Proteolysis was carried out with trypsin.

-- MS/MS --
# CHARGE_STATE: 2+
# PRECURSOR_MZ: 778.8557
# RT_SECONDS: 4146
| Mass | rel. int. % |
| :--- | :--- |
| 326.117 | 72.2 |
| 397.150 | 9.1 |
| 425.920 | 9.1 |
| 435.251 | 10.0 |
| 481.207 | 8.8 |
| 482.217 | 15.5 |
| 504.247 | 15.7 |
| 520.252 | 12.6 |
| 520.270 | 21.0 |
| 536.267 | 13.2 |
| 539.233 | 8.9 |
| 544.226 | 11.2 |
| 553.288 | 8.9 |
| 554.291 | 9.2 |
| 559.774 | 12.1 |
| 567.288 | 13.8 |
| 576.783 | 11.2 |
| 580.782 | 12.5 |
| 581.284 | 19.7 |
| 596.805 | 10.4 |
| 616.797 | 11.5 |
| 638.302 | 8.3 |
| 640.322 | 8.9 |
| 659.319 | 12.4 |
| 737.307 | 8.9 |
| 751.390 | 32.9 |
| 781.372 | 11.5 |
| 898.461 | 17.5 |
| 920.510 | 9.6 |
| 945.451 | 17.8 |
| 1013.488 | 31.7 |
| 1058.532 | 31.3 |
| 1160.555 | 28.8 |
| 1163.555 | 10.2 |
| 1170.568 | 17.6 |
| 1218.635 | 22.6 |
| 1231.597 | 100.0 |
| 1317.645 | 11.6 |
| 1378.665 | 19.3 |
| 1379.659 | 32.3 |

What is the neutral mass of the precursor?
Multiplying (m/z − 1.00728) by 2 gives a neutral mass of 1555.697 Da.

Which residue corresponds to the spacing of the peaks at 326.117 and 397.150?
Subtraction gives 71.033, which matches the residue mass of alanine (A) (71.037).

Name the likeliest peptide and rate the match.
1) ALC[Carbamidomethyl]HVGLFDFAFC[Carbamidomethyl] (prob. 99%)

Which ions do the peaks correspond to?
326.117 y(2), 397.150 y(3), 481.207 internal-FDFA, 482.217 b(4), 544.226 y(4), 553.288 a(5), 580.782 b(10) 2+, 581.284 b(5), 638.302 b(6), 751.390 b(7), 898.461 b(8), 1013.488 b(9), 1160.555 b(10), 1231.597 b(11), 1378.665 b(12), 1379.659 b(12) M+1

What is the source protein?
Integrator complex assembly factor BRAT1 (BRAT1, Q6PJG6), residues 694 to 706.

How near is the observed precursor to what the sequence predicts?
The mass error is +1.1 ppm, as the calculated m/z is 778.8549.